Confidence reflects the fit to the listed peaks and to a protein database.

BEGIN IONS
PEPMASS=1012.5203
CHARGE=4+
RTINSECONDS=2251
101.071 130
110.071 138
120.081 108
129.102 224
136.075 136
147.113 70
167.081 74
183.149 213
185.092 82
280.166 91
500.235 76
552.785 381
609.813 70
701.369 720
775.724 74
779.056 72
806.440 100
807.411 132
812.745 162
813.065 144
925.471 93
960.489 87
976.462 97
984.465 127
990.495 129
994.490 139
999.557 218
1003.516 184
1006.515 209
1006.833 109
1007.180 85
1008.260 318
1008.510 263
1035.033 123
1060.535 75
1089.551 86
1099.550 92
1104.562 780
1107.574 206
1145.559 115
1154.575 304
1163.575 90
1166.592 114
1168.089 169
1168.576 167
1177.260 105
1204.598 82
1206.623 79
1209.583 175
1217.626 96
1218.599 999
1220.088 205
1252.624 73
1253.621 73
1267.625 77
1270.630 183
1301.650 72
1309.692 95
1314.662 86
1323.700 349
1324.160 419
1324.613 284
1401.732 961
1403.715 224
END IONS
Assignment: ETSLSPEHLIYPVFVHEGTGNQPIPSLPGC(pam)TRWSVK (very low)
What each peak is: Q immonium = 101.071; H immonium = 110.071; F immonium = 120.081; y1-H2O = 129.102; Y immonium = 136.075; y1 = 147.113; int SP-H2O = 167.081; int SP = 185.092; b5-H2O = 500.235; y9++ = 552.785; y12++ = 701.369; y21+++ = 779.056; y14++ = 806.440; b14++ = 807.411; b22+++ = 812.745; b16++ = 925.471; b9-H2O = 976.462; y8-NH3 = 990.495; b9 = 994.490; y18++ = 1006.515; parent-NH3++++ = 1008.260; parent-NH3++++ M+1 = 1008.510; y19++ = 1035.033; b10-H2O = 1089.551; y20++ = 1099.550; y9 = 1104.562; b10 = 1107.574; b21-H2O++ = 1145.559; b21++ = 1154.575; y21++ = 1168.089; y31+++ = 1177.260; b22-H2O++ = 1209.583; y10 = 1217.626; b22++ = 1218.599; b11-H2O = 1252.624; b11-H2O M+1 = 1253.621; b11 = 1270.630; b24-H2O++ = 1314.662; y12 = 1401.732

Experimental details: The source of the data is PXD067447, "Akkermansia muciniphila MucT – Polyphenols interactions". Species: Akkermansia muciniphila ATCC BAA-835. Cell pellets lysed by sonication in Tris buffer, proteins reduced, alkylated and trypsin digested; peptides analysed by nanoLC-MS/MS on an nLC1000 with an Orbitrap Exploris 480. Recorded for this sample: strain: MucT (ATCC BAA-835); material: cells; medium: basal medium; treatment: vehicle control; time: 21 h. Proteins were digested with trypsin. Acquired on Orbitrap Exploris 480 with HCD.